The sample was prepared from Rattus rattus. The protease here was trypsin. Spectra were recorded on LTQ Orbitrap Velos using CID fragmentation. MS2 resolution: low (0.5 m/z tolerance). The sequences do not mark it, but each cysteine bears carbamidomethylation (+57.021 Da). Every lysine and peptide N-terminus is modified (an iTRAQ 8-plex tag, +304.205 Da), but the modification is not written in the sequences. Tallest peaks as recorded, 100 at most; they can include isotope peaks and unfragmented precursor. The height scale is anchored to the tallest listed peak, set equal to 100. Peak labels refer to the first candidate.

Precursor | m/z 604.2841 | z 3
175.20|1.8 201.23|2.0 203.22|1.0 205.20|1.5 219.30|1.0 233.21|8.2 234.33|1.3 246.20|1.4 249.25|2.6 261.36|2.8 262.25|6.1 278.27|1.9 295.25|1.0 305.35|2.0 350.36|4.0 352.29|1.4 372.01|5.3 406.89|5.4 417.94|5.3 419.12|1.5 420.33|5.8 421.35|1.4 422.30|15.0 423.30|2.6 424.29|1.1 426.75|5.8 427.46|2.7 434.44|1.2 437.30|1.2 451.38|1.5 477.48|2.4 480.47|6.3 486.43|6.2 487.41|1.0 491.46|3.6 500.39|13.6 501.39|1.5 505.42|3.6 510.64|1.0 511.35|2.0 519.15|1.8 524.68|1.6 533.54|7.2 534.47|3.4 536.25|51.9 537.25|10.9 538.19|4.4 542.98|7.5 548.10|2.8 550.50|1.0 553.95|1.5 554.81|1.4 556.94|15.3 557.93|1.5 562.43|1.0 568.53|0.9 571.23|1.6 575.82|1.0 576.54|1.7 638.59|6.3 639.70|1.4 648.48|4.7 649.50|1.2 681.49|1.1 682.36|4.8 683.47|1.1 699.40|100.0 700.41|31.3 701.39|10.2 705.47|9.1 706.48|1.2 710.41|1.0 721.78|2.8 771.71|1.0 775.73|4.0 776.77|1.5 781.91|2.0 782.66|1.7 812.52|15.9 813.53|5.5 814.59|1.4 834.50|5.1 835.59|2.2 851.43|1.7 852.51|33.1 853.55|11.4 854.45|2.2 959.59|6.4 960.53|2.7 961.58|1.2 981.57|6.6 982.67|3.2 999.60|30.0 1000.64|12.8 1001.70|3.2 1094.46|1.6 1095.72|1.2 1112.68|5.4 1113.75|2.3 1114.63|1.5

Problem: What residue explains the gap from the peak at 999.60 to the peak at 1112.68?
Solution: Gap of 113.08 observed, consistent with residue mass 113.08 for leucine or isoleucine (L/I).

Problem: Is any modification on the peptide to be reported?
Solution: Yes, the following: oxidation on M5.

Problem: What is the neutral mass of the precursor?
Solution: 1809.830 Da = 3 × (m/z − 1.00728).

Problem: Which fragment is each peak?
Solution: y2 = 262.25; y3 = 422.30; y4 = 536.25; y5 = 699.40; y5++ = 350.36; y6 = 812.52; y6++ = 406.89; y7 = 959.59; y7++ = 480.47; b1 = 420.33; b2 = 533.54; b3 = 648.48; b4 = 705.47; b5 = 852.51; b6 = 999.60; b6++ = 500.39; b7 = 1112.68; b7++ = 556.94; b8++ = 638.59; y5-NH3 = 682.36; b5-H2O = 834.50; b6-H2O = 981.57; a2 = 505.42; b1 isotope = 421.35; y3 isotope = 423.30; b2 isotope = 534.47; y4 isotope = 537.25; b3 isotope = 649.50; y5-NH3 isotope = 683.47; y5 isotope = 700.41; b4 isotope = 706.48; y6 isotope = 813.53; b5-H2O isotope = 835.59; b5 isotope = 853.55; y7 isotope = 960.53; b6-H2O isotope = 982.67; b6 isotope = 1000.64; b7 isotope = 1113.75

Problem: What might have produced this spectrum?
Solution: DLDGM[Oxidation]FIYNCSR - 0.99

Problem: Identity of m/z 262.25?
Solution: The peak at m/z 262.25 belongs to y2, i.e. the last 2 residues (SR), charge 1+.

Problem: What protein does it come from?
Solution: MORC family CW-type zinc finger 2 (Morc2, A0A0G2JWF7, Rattus norvegicus), residues 378 to 389; number of other genes with the same peptide: 1.

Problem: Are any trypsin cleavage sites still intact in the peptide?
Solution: It has none.